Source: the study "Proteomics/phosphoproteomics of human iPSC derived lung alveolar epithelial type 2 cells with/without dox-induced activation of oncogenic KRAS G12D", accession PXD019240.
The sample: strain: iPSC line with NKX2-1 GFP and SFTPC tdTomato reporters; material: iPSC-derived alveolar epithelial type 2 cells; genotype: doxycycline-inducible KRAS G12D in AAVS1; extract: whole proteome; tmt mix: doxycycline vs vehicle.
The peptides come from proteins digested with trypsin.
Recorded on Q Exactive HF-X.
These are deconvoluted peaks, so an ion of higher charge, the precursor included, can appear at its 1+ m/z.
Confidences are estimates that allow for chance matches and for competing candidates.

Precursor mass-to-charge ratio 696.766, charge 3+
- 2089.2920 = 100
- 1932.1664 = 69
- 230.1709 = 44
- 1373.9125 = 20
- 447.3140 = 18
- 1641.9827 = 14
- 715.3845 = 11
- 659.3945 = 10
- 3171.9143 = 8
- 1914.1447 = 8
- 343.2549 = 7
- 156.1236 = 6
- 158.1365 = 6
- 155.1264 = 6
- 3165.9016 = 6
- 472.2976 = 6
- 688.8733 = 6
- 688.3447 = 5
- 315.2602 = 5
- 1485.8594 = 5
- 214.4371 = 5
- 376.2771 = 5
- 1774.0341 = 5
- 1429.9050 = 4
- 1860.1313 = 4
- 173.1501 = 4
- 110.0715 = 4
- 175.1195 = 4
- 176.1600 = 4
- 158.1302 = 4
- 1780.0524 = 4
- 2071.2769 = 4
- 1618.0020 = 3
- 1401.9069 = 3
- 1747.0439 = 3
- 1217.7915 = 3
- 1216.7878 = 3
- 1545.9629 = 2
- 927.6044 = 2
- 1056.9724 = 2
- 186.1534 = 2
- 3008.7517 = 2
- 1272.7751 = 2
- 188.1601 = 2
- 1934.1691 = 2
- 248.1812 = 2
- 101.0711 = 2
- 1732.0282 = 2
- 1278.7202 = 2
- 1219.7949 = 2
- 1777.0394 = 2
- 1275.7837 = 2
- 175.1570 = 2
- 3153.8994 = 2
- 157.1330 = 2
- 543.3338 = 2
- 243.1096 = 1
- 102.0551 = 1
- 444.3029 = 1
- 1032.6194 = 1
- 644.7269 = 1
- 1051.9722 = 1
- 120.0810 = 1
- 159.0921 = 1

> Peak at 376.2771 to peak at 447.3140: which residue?
Gap 71.0369: alanine (A), residue mass 71.0371.

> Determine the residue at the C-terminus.
The residue is lysine (K).

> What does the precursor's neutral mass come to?
Applying (m/z − 1.00728) × 3 yields 2087.276 Da.

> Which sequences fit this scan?
(+229.16)-LEAGDK(+229.16)K(+229.16)PDAK(+229.16)
Match confidence: secure, 99%
Not ruled out: none

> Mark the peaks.
* 376.28 = y1
* 447.31 = y2
* 659.39 = y4
* 1373.91 = y6
* 1545.96 = y8
* 343.25 = b1
* 472.30 = b2
* 543.33 = b3
* 715.38 = b5
* 1429.91 = b7
* 1641.98 = b9
* 315.26 = a1
* 444.30 = a2
* 1401.91 = a7
* 927.60 = DK(+229.16)K(+229.16)P internal
* 102.06 = immonium E
* 230.17 = tag ion

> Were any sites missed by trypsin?
1 missed, following K6.

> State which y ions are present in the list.
y1, y2, y4, y6 and y8.

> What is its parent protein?
NADH dehydrogenase [ubiquinone] iron-sulfur protein 3, mitochondrial (NDUFS3, O75489), residues 254 to 264.

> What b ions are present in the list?
b1, b2, b3, b5, b7 and b9.